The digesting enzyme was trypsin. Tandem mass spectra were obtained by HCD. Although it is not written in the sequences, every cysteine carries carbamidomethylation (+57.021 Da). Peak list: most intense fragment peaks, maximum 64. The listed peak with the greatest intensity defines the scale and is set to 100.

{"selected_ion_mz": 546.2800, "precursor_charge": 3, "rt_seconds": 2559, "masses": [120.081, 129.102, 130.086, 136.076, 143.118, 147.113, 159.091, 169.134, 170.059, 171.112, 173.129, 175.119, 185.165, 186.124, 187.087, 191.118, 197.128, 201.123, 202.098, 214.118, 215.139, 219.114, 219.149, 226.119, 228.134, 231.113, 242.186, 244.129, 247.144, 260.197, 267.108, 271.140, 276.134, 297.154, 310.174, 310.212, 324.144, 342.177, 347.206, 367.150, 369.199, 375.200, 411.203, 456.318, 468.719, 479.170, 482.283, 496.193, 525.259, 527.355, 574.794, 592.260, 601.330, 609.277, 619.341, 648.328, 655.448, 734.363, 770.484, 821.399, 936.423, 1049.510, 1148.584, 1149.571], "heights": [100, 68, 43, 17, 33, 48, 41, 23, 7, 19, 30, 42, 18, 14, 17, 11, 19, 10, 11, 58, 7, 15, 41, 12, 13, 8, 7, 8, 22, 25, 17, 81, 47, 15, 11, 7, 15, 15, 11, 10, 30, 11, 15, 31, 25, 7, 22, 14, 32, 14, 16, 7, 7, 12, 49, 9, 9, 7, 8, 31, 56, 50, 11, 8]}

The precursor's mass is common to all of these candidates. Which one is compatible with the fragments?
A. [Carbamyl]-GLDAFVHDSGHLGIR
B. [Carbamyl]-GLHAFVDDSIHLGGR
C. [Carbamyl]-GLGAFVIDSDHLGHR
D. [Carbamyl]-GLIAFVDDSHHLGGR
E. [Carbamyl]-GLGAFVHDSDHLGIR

Which one? C, [Carbamyl]-GLGAFVIDSDHLGHR.

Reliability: 99%
Matched peaks: Imm-F 120.081, LG-28 internal 143.118, LG internal 171.112, y1 175.119, a2 186.124, AF-28 internal 191.118, b2 214.118, AF internal 219.114, FV-28 internal 219.149, FV internal 247.144, b3 271.140, GAF internal 276.134, y5^2 310.174, b4 342.177, y3 369.199, GAFV internal 375.200, y7^2 411.203, y8^2 468.719, y4 482.283, y9^2 525.259, y10^2 574.794, y5 619.341, y11^2 648.328, y6 734.363, y7 821.399, y8 936.423, y9 1049.510, y10 1148.584